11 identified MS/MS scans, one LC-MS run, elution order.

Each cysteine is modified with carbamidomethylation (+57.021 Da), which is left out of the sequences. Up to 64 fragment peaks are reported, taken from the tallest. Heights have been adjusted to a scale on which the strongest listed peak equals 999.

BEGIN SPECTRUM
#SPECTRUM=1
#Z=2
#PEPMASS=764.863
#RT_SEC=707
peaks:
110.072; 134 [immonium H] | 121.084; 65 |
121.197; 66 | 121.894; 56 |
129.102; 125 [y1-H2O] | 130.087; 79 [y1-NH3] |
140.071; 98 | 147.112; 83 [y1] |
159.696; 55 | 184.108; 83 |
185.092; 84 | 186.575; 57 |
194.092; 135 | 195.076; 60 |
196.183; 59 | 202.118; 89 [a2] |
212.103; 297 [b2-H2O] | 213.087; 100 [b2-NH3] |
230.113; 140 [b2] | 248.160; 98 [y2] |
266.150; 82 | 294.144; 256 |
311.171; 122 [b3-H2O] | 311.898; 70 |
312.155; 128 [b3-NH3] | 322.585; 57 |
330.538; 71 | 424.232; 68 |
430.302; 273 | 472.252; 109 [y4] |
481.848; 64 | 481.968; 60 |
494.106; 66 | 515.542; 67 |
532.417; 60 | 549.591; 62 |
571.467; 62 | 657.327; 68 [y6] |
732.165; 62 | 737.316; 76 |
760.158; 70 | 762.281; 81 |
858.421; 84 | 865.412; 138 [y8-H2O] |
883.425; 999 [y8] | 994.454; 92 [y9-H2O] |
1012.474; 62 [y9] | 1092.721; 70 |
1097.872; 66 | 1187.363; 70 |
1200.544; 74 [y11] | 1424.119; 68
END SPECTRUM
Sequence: QTVSTEPENASHTK
How sure: firm, 99%

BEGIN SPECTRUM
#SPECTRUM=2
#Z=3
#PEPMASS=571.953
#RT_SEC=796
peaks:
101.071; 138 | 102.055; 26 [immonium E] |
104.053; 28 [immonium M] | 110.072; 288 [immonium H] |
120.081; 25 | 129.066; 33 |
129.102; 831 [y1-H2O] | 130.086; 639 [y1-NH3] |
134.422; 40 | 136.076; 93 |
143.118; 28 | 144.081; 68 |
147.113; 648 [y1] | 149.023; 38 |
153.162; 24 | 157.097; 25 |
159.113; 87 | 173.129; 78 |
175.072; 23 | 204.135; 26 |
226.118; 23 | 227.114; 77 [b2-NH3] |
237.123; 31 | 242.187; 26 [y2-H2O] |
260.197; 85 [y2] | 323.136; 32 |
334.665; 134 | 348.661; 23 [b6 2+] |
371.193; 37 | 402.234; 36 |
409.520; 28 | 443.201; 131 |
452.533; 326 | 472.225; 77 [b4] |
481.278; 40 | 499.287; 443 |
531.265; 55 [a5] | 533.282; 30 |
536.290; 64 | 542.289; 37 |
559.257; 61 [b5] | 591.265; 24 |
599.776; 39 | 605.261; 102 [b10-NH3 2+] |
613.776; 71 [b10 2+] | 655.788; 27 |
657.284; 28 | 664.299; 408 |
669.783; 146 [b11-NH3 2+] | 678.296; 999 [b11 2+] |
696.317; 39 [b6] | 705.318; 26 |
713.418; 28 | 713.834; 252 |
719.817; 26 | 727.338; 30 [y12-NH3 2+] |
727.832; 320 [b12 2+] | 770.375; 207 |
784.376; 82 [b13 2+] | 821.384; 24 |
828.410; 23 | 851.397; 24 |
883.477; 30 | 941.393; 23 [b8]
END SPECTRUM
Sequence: SRNNSHMNREEVIK
How sure: firm, 99%

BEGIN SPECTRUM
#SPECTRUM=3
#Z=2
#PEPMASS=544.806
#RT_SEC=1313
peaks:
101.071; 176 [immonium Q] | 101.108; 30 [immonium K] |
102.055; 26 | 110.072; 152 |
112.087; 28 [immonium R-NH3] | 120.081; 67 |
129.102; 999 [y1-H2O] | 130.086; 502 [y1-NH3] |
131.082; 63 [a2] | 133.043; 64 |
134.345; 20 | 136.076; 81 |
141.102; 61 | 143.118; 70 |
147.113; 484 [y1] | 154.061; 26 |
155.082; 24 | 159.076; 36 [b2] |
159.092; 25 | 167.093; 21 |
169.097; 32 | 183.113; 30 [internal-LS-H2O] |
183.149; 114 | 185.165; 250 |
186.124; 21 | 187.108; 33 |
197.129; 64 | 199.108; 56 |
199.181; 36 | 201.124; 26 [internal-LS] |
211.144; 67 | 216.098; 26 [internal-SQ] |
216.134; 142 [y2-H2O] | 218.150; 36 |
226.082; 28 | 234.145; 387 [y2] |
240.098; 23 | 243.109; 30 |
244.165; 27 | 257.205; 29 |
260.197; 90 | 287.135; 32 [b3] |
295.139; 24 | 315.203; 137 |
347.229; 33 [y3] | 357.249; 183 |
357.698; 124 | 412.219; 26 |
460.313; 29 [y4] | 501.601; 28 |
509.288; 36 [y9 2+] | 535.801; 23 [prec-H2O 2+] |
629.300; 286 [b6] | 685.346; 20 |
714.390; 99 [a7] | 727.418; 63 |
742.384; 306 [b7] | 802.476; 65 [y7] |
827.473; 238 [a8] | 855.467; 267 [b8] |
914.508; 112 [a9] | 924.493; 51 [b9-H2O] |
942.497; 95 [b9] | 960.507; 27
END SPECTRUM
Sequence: ASQARDLLSK
How sure: firm, 99%

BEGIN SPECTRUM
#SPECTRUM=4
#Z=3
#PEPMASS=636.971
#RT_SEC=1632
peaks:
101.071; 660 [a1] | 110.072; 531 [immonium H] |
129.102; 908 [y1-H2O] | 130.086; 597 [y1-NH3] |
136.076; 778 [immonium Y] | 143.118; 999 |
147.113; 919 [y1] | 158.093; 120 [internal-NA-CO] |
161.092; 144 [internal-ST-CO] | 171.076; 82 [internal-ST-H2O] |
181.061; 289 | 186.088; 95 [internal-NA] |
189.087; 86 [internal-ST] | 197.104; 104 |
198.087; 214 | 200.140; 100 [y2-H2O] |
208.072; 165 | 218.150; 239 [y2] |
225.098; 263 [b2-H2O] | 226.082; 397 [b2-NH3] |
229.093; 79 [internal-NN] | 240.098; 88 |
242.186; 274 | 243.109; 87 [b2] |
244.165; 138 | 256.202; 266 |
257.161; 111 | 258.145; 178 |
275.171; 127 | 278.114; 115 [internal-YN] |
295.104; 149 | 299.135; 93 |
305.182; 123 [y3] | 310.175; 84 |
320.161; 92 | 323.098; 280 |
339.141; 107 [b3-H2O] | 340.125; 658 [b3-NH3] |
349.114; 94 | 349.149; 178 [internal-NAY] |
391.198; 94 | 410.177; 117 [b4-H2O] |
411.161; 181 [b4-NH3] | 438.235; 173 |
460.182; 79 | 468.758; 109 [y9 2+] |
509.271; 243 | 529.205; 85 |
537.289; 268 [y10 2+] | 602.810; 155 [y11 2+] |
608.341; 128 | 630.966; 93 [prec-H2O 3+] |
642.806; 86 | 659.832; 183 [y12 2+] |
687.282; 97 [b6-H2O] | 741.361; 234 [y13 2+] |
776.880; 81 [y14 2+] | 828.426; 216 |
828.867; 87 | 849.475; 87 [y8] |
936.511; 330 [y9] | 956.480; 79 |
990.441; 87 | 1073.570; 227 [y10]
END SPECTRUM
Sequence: QNNAYNMHSIRSSTSAK
How sure: firm, 99%

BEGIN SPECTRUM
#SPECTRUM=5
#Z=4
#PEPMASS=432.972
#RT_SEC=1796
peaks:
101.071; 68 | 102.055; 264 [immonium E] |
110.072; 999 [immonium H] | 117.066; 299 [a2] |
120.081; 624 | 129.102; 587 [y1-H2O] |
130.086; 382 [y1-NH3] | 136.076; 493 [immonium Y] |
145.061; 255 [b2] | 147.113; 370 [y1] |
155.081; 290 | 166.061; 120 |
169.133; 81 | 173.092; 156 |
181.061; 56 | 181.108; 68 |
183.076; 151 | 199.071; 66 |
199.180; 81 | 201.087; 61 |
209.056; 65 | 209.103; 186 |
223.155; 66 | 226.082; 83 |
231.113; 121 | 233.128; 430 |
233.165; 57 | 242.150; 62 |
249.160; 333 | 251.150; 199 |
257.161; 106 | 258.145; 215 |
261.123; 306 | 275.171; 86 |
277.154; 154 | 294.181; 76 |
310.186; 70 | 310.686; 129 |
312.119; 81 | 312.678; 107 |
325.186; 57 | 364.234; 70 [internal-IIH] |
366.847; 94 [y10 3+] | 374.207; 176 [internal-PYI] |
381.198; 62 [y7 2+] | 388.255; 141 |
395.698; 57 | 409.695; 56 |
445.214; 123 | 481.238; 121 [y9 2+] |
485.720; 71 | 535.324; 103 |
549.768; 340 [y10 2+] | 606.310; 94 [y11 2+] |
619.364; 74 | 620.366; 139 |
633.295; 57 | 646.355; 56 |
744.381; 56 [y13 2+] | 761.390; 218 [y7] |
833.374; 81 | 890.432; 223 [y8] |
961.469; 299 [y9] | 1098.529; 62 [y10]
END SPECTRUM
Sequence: GSPYIIHAEGNERGTK
How sure: firm, 99%

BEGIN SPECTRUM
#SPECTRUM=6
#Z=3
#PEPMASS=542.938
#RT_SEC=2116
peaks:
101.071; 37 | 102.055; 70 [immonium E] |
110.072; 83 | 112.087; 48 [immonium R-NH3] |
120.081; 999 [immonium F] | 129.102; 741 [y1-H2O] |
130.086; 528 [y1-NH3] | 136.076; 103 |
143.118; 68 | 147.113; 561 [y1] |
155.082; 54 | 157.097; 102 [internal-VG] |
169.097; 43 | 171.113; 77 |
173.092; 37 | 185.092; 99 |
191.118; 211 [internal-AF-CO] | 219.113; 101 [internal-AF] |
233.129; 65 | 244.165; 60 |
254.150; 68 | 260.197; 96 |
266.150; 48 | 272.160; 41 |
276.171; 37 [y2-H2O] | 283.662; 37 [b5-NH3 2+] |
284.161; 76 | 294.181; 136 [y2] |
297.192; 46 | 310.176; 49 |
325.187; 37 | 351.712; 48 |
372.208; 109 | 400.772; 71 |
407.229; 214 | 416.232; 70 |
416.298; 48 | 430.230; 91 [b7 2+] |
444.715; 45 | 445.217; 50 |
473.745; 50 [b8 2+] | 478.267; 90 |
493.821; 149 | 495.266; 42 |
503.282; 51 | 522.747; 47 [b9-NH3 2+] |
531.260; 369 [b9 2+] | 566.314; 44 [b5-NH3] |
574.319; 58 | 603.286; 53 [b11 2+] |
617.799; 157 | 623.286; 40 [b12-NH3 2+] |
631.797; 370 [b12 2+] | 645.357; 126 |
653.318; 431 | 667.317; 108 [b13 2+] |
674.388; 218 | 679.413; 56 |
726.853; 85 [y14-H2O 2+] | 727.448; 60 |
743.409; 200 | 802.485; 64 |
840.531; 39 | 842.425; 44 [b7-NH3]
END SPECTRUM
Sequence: RRNVGFESDSGGAFK
How sure: firm, 99%

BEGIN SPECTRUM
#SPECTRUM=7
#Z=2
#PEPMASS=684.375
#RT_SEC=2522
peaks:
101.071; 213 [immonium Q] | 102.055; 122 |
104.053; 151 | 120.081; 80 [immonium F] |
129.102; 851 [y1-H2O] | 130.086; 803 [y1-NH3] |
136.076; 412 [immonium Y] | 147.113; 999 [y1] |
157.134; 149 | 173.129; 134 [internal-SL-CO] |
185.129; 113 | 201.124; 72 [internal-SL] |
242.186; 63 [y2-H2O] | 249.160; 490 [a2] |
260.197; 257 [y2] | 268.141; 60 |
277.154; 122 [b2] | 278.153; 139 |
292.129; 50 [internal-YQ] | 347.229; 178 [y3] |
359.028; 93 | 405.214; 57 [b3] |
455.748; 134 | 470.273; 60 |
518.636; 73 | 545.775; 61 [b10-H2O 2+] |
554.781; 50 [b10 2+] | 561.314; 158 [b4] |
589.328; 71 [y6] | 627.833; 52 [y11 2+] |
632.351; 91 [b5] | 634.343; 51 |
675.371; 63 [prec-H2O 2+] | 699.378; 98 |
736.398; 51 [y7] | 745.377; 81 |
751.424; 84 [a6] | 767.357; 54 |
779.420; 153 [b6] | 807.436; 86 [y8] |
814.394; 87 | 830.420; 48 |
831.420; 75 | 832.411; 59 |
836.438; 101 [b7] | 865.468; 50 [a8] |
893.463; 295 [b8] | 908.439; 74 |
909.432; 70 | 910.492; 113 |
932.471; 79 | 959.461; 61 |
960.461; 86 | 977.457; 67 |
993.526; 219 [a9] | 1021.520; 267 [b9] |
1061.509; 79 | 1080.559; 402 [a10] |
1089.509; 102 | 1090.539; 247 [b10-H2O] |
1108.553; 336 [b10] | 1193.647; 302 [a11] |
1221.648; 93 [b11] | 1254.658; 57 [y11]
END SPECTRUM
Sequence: IYQRAFGGQSLK
How sure: firm, 99%

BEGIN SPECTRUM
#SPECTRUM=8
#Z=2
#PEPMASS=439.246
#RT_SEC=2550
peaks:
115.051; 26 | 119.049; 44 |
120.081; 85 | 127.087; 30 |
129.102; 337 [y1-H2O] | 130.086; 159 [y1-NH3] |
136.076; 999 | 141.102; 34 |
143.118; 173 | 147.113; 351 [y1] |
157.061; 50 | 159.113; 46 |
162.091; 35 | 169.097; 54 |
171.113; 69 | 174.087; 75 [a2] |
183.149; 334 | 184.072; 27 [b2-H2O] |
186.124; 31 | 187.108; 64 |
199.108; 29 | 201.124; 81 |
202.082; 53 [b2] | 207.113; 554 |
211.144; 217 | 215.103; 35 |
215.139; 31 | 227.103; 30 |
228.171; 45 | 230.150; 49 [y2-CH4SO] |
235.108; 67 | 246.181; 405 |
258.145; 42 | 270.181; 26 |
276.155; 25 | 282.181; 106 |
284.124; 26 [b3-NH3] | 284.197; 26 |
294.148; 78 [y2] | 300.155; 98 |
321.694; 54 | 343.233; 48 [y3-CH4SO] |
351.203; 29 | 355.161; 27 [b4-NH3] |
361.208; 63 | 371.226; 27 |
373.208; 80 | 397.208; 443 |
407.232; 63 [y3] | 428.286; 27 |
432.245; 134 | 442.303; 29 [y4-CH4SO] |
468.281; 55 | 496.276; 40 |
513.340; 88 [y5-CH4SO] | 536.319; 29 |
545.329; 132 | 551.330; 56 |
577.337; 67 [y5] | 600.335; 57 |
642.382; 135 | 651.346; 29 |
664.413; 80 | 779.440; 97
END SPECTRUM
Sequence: NSVAVLM[Oxidation]K
How sure: good, 90%

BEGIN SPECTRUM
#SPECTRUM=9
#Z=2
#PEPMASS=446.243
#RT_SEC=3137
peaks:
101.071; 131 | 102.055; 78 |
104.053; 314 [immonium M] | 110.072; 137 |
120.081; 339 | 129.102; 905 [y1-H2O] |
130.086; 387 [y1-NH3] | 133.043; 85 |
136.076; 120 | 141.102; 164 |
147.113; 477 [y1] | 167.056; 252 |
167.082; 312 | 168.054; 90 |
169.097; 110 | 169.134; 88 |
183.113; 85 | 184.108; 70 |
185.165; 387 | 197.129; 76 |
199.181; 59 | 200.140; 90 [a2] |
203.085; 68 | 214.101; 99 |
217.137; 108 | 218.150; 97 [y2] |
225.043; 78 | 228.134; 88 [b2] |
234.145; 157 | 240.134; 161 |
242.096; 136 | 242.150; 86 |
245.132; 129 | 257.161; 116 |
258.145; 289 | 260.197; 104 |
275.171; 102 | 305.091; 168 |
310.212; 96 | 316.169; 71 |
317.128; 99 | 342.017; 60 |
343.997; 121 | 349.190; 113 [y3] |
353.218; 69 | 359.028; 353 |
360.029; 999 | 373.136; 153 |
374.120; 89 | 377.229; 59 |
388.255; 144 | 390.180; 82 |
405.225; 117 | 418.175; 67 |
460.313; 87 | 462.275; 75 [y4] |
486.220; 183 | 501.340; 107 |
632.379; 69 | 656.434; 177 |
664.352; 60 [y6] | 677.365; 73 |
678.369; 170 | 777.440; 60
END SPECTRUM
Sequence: INAMLMAK
How sure: good, 90%
Other candidates: QMMLLQK, speculative, 5%
The evidence is split between these peptides.

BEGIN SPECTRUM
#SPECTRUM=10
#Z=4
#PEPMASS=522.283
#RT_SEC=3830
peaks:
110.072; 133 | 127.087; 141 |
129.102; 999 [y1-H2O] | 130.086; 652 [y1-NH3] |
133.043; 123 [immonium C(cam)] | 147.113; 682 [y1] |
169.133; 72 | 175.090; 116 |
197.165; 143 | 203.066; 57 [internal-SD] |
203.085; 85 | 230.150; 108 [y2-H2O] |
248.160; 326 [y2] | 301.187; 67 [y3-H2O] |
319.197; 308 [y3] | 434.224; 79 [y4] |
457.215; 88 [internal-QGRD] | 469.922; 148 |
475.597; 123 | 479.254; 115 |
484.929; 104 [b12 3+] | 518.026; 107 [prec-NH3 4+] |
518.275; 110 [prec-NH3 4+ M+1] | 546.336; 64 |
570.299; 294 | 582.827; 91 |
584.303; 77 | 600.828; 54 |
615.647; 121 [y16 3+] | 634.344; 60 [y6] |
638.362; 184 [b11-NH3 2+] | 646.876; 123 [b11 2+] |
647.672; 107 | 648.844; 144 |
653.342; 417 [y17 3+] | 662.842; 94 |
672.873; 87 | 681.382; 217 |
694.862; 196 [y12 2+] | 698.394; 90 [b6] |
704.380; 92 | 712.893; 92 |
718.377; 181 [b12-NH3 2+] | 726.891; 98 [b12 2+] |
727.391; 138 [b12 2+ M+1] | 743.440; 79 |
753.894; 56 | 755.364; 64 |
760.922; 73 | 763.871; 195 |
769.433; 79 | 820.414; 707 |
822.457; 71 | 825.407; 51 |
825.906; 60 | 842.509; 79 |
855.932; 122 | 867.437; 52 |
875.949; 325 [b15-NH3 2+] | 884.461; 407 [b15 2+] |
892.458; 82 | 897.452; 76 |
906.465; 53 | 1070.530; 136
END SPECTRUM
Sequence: KLQGRDLRPVECLSDATK
How sure: firm, 99%

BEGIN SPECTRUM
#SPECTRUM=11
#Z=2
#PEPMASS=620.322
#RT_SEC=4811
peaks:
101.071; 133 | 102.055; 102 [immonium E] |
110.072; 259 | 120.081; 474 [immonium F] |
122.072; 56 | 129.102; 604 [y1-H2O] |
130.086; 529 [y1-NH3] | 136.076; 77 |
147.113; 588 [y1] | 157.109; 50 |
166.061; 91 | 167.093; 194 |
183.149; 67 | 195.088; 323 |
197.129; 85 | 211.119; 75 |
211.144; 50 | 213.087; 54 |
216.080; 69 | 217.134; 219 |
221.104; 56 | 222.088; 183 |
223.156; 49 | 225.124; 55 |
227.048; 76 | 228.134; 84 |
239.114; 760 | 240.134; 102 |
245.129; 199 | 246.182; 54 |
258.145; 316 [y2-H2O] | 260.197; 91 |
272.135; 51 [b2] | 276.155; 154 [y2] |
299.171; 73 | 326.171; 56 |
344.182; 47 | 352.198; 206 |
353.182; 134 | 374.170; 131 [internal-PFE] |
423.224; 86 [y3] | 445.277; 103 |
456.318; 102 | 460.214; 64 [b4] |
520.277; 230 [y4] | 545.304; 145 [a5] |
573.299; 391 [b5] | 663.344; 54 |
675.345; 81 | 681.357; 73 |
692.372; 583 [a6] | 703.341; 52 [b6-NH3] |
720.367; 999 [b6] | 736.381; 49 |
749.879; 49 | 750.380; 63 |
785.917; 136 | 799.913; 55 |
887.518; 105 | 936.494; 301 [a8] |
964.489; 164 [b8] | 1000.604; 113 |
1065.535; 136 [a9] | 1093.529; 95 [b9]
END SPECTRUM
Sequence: RDTSLFPFEK
How sure: firm, 99%
Further peaks fit a co-eluting peptide: THIETVINALK [z=2] - 239.114 = b2; 260.197 = y2; 352.198 = b3; 445.277 = y4; 681.357 = b6; 887.518 = y8; 1000.604 = y9

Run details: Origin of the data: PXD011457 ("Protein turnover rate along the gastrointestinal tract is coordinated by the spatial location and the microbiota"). Sample from Mus musculus. The study measures protein turnover and expression of intestinal epithelial cell proteins in mice by in vivo stable isotope labelling over time. Five intestinal segments are compared, and germ-free mice are compared with conventionally raised mice. Recorded for this sample: fraction: SAX fraction pH 11. Peptides were produced with trypsin as the protease. Fragmentation was done with HCD.